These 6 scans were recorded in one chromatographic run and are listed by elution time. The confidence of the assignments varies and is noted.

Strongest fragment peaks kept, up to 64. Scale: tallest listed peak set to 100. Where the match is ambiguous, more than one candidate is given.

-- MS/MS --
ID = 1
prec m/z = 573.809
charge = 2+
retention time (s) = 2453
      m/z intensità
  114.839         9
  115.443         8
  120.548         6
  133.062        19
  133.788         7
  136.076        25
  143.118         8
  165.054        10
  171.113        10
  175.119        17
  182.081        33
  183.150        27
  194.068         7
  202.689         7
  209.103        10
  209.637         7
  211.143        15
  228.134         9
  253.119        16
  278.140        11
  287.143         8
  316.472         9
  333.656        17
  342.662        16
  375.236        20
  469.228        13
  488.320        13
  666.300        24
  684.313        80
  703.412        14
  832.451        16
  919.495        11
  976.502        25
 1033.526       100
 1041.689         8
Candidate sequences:
1) IGGSENTLSLR, confident, 99%
Assigned peaks:
ion	m/z
y10	1033.53
y9	976.50
y3	375.24
y1	175.12
y7	832.45
y6	703.41
y4	488.32
y8	919.50
b2	171.11
b3	228.13
a2	143.12

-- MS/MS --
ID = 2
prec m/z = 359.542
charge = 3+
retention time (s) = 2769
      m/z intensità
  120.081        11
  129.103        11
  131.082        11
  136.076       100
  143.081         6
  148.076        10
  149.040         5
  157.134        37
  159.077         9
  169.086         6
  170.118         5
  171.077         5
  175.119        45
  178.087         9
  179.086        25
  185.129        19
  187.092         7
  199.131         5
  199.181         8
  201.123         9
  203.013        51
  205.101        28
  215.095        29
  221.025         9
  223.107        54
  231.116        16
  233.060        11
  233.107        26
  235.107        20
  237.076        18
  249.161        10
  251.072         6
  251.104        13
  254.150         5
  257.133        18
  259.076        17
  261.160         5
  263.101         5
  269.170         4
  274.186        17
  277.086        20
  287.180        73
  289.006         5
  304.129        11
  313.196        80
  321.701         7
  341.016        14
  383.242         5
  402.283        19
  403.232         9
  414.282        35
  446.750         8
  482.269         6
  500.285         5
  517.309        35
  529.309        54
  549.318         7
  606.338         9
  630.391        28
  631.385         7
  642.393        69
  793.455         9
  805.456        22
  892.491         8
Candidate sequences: not identified

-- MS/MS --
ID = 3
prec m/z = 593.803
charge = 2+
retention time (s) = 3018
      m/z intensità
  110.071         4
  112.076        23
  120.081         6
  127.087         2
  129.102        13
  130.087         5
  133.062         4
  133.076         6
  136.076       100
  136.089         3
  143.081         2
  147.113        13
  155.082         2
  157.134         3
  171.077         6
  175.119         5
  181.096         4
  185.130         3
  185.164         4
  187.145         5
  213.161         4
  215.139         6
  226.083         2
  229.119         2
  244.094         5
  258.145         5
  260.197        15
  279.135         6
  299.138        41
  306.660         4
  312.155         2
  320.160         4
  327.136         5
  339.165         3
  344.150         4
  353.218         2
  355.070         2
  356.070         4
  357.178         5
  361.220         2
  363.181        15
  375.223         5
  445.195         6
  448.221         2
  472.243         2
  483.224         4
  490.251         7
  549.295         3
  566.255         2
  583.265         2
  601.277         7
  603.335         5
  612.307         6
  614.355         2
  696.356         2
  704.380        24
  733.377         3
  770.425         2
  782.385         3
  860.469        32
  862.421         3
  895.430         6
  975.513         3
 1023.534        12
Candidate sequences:
1) YYK(+27.99)TIDDLK, probable, 90%
Assigned peaks:
ion	m/z
imm Y	136.08
a2	299.14
y7	860.47
y6	704.38
y2	260.20
y1-H2O	129.10
y1	147.11
y8	1023.53
y4	490.25
internal-TI	215.14
internal-TIDD	445.20
internal-K(+27.99)T	258.15
y5	603.34
y3	375.22
y1-NH3	130.09
b2	327.14
internal-TI-CO	187.15
internal-YK(+27.99)	320.16
b3	483.22
b4-H2O	566.26
y4-H2O	472.24
internal-ID	229.12

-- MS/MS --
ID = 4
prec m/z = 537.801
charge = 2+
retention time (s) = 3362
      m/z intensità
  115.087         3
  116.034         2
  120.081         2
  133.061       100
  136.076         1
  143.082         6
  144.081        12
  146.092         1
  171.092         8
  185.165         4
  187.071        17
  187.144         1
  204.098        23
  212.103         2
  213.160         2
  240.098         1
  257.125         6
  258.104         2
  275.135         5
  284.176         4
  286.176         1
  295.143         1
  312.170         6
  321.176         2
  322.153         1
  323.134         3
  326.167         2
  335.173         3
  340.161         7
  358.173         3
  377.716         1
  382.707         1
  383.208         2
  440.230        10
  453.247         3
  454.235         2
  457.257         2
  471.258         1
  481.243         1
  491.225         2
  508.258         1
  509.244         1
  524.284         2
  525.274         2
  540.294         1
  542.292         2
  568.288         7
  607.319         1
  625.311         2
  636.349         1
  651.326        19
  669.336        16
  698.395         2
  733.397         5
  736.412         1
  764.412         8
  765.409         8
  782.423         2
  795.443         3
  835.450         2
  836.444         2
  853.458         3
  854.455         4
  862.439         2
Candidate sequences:
1) VIEPSFGLGR, possible, 40%
Assigned peaks:
ion	m/z
y7	733.40
a2	185.17
b2	213.16
y8	862.44
imm F	120.08
y6	636.35

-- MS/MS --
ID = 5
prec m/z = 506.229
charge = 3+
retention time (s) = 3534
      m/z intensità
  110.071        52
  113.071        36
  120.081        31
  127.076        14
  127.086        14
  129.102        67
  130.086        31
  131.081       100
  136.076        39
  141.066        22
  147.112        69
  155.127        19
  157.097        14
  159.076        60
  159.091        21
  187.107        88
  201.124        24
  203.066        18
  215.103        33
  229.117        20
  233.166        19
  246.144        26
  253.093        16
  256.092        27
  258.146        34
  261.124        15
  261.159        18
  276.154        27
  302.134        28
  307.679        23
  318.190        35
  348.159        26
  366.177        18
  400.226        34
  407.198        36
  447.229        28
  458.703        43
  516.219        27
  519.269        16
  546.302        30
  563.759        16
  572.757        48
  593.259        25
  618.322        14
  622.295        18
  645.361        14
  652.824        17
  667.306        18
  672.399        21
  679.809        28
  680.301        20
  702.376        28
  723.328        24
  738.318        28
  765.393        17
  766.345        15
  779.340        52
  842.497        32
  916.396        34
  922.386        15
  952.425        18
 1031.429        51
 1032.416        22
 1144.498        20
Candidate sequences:
1) ASDVLDHWADMEK, confident, 99%
Assigned peaks:
ion	m/z
a2	131.08
internal-DV-CO	187.11
y1	147.11
y1-H2O	129.10
b2	159.08
imm H	110.07
y6	779.34
y8	1031.43
y9++	572.76
y7++	458.70
y3	407.20
y7	916.40
y2-H2O	258.15
internal-DV	215.10
y1-NH3	130.09
internal-SDV	302.13
y11++	679.81
y8++	516.22
y2	276.15
b3-H2O	256.09
y5	593.26
internal-LD-CO	201.12
y12++	723.33
b2-H2O	141.07
imm W	159.09
y9	1144.50
internal-LD	229.12
internal-SD	203.07
internal-LDH	366.18
y10++	622.30
y9-H2O++	563.76
internal-DH	253.09

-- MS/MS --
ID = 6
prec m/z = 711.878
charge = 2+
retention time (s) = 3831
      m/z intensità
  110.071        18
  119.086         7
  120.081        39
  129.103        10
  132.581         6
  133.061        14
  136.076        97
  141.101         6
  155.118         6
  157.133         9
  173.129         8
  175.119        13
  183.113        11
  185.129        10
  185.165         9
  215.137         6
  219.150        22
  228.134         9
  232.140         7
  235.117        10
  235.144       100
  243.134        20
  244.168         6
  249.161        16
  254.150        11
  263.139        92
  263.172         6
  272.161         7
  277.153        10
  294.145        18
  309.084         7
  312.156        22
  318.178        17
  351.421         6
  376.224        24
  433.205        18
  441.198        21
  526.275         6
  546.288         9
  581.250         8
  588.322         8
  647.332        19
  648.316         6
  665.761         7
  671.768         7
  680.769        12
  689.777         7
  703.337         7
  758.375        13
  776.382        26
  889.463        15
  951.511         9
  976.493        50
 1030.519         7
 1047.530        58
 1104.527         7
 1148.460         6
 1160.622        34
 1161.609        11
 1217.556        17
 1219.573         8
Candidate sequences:
1) VYLASLETLDNGK, confident, 99%
Assigned peaks:
ion	m/z
a2	235.14
imm Y	136.08
b2	263.14
y10	1047.53
y9	976.49
y11	1160.62
y7	776.38
b3	376.22
internal-LE	243.13
y6	647.33
y4	433.21
y3	318.18
internal-YL-CO	249.16
y8	889.46
y7-H2O	758.38
internal-LAS-H2O	254.15
internal-YL	277.15
internal-LA	185.13
y1-H2O	129.10
internal-LA-CO	157.13
y5	546.29
internal-LAS	272.16
y10-NH3	1030.52
internal-TL	215.14

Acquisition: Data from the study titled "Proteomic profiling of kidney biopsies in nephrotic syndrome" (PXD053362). Sample: Homo sapiens. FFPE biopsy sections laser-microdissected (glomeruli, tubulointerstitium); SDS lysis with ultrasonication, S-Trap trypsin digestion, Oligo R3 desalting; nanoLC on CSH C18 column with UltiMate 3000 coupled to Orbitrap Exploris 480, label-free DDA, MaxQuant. Sample details: material: laser-microdissected kidney biopsy tissue (FFPE); clinical group: idiopathic nephrotic syndrome. The protease used was trypsin. The instrument in this experiment was Orbitrap Exploris 480; ions were fragmented by HCD.